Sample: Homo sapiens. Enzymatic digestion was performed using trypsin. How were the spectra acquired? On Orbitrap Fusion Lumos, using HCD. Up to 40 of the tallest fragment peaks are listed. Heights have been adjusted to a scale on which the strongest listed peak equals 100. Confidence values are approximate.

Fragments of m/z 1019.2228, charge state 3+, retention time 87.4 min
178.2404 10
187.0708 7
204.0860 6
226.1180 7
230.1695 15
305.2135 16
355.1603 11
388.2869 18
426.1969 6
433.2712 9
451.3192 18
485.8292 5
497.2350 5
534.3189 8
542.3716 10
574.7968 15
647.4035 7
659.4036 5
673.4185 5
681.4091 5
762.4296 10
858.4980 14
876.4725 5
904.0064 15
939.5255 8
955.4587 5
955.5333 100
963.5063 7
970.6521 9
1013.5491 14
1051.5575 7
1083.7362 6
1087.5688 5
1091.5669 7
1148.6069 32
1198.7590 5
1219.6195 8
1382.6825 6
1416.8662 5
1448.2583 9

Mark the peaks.
  451.3192 y1+
  970.6521 y3+
  485.8292 y3++
  1083.7362 y4+
  542.3716 y4++
  1198.7590 y5+
  673.4185 y6++
  1416.8662 y7+
  433.2712 b1+
  534.3189 b2+
  647.4035 b3+
  762.4296 b4+
  876.4725 b5+
  963.5063 b6+
  1091.5669 b7+
  1219.6195 b9+
  1382.6825 b10+
  1013.5491 prec-NH3+++
  305.2135 tag ion

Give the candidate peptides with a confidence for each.
1. [TMTpro]-QTIDNSQGAYQEAFDISK[TMTpro]K[TMTpro] - confident, 99%

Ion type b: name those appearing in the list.
b1, b2, b3, b4, b5, b6, b7, b9 and b10.

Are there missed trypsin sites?
The missed-cleavage count is 1, with no cut after K18.